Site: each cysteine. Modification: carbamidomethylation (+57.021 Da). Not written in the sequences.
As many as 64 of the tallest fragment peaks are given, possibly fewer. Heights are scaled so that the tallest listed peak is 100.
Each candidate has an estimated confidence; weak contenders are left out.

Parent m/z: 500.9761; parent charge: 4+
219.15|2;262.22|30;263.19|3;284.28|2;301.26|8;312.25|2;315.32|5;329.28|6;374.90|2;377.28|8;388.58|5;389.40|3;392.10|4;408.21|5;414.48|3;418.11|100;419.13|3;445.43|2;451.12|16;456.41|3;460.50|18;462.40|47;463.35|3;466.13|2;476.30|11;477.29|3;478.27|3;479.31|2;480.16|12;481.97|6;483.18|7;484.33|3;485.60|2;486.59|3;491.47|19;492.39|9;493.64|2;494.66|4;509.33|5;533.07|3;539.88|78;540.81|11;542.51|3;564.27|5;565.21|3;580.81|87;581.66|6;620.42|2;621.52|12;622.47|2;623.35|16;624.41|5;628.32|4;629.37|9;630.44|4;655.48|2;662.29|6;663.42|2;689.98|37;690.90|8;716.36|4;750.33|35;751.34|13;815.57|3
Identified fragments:
ion	m/z
y2 +SR	262.22
y3 +D	377.28
y4 +V	476.30
y5 +F	623.35
y7++ +YH	462.40
y10+++ +GRD	418.11
y12+++ +AD	480.16
b4	564.27
b6 +AD	750.33
b9++ +GRD	539.88
b10++ +Y	621.52
b11++ +H	689.98
b11+++	460.50
b14+++ +FVD	580.81
y4 13C	477.29
y5 13C	624.41
b6 13C	751.34
Peptide: RDYEADGRDYHFVDSR (confidence 99%)
Modified residues: none
Chemical formula: C85H121N27O30
Precursor error: -1.0 ppm
Matched intensity: 71%
Measured neutral mass: 1999.875 Da
Residues whose order the peaks leave open: R1-E4, A5-D6, G7-D9, S15-R16

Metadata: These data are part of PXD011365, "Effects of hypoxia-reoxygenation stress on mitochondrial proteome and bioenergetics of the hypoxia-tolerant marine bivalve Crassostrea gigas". The sample was obtained from Magallana gigas. Digest: trypsin. Precursor fragmentation: CID. Fragments were measured at unit resolution, so match them within 0.5 m/z.